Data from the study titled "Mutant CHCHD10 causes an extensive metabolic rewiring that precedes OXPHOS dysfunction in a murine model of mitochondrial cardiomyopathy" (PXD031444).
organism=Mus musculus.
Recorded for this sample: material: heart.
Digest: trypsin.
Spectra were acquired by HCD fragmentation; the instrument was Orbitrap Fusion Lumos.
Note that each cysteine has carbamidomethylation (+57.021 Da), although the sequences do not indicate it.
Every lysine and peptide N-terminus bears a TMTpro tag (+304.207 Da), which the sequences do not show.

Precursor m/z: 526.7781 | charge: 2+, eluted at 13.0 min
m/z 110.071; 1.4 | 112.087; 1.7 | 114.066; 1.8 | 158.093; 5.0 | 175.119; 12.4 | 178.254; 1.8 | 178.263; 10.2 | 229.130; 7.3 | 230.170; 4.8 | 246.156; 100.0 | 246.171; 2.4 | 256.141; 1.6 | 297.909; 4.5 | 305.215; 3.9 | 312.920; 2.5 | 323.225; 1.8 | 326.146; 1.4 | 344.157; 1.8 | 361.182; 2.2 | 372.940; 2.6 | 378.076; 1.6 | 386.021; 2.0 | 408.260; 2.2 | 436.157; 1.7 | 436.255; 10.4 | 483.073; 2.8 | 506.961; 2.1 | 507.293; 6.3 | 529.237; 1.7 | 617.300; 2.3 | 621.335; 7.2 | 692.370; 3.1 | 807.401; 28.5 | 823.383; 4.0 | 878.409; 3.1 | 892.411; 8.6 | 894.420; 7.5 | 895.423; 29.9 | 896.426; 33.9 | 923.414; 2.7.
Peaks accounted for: 246.16 (y2), 807.40 (b5), 175.12 (y1), 436.26 (b1), 229.13 (y2-NH3), 621.34 (b3), 507.29 (b2), 158.09 (y1-NH3), 305.22 (tag ion), 692.37 (b4), 617.30 (y6), 408.26 (a1), 361.18 (y3), 344.16 (y3-NH3), 529.24 (y5-NH3), 112.09 (immonium R-NH3)
Suggested sequence: MANADAR
Reliability: confident, 99%
Modifications: only the fixed ones; Monoisotopic mass: 1051.5405 Da; Error: +1.1 ppm; Matched intensity: 59%; Backbone bonds with an ion: 6 of 6; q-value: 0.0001; Neutral mass: 1051.542 Da; Stretches of unproven order: none